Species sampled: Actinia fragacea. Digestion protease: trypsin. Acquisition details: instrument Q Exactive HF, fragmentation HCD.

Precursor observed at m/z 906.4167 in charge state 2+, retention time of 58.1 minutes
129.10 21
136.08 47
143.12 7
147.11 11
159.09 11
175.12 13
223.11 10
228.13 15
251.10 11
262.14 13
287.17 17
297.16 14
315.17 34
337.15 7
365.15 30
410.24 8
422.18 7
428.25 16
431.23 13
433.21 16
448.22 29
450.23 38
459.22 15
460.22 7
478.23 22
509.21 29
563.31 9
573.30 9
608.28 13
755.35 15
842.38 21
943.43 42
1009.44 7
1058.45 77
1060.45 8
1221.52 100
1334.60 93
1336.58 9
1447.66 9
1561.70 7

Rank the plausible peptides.
YTGGVLYDTSFVSC[Carbamidomethyl]SR
Confidence in the match: very high

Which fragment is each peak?
136.08 -> imm(Y) | 175.12 -> y1 | 315.17 -> internal-TGGV | 422.18 -> y3 | 450.23 -> a5 | 460.22 -> b5-H2O | 478.23 -> b5 | 509.21 -> y4 | 573.30 -> b6-H2O | 608.28 -> y5 | 755.35 -> y6 | 842.38 -> y7 | 943.43 -> y8 | 1058.45 -> y9 | 1221.52 -> y10 | 1334.60 -> y11

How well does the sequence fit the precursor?
The m/z calculates to 906.4171, so the error is -0.4 ppm.

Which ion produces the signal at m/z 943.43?
The ion at m/z 943.43 is y8, corresponding to the last 8 residues (TSFVSCSR), charge 1+.